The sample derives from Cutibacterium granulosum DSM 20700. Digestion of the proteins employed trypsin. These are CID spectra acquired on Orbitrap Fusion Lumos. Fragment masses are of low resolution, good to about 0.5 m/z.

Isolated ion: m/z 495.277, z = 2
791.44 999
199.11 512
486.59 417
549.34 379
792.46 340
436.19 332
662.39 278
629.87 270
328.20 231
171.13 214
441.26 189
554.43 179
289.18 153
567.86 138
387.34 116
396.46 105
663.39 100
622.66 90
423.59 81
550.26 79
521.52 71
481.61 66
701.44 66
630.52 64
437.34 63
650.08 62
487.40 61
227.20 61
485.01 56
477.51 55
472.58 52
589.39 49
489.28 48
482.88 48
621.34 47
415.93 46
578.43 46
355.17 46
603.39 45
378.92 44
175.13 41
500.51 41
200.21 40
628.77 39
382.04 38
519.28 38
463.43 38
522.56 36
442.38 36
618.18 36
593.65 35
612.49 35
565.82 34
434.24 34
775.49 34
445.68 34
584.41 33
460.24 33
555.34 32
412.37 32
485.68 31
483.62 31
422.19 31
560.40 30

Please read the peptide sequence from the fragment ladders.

The precursor m/z of 495.277 at charge 2+ translates to a neutral mass of 988.539 Da.

Starting from water plus a proton (19.018), the y series reads from the C-terminus:
y1 175.13: +156.11 = R
y2 289.18: +114.05 = N
y3 436.19: +147.01 = perhaps F, or M(+15.99)
y4 549.34: +113.15 = L/I
y5 662.39: +113.05 = L/I
y6 791.44: +129.05 = E
The whole peptide (MH+) lies 198.11 above the last y ion, matching a gap (could be P + T, or V + V, in either order)

With a proton (1.007) as the starting point, the b ladder from the N-terminus reads:
b2 199.11: +198.10 = a gap (could be P + T, or V + V, in either order)
b3 328.20: +129.09 = E
b4 441.26: +113.06 = L/I
b5 554.43: +113.17 = L/I
b6 701.44: +147.01 = perhaps F, or M(+15.99)
MH+ - H2O - last b ion: 270.10 = a gap (could be N + R, in either order)

Sequence with mass gaps: {198.10}ELL{147.01}NR. Mass does not tell L from I, so L stands for either.

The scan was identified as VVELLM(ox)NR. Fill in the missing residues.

VV weighs 198.137, for the gap of 198.10.
M(ox) weighs 147.035, for the gap of 147.01.
Peptide mass: 988.538 Da (calculated).

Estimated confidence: 99%
Peak assignments:
791.44 → y6
199.11 → b2
486.59 → p-H2O 2+
549.34 → y4
792.46 → y6 isotope
436.19 → y3
662.39 → y5
328.20 → b3
171.13 → a2
441.26 → b4
554.43 → b5
289.18 → y2
387.34 → y6-H2O 2+
396.46 → y6 2+
663.39 → y5 isotope
550.26 → y4 isotope
701.44 → b6
437.34 → y3 isotope
175.13 → y1
442.38 → b4 isotope
555.34 → b5 isotope